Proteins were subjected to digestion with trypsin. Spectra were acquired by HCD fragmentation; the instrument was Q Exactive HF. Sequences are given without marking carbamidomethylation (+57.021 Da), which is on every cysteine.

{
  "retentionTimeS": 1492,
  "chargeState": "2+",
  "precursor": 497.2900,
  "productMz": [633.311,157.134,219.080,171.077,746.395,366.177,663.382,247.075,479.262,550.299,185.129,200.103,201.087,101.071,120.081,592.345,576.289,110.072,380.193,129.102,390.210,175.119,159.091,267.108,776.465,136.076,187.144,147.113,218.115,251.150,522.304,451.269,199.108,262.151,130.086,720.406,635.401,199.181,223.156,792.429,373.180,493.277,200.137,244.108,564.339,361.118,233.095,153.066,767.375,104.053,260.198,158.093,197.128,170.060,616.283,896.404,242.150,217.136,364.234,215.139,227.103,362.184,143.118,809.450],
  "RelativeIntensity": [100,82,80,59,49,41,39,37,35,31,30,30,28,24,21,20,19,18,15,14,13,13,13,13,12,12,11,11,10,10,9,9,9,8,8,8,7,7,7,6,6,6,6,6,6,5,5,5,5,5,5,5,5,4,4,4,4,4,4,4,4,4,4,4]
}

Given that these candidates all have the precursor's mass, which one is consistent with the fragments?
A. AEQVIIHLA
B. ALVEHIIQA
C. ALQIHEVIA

B fits best.

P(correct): 95%
Fragment ions: a2 at 157.134, internal VEH at 366.177, b6 at 663.382, internal LVEH at 479.262, b5 at 550.299, b2 at 185.129, y2-H2O at 200.103, y2-NH3 at 201.087, imm. Q at 101.071, imm. H at 110.072, internal EHI at 380.193, b7 at 776.465, y2 at 218.115, a5 at 522.304, y7-NH3 at 792.429, internal EHII at 493.277, internal HII at 364.234, internal EHI-H2O at 362.184, y7 at 809.450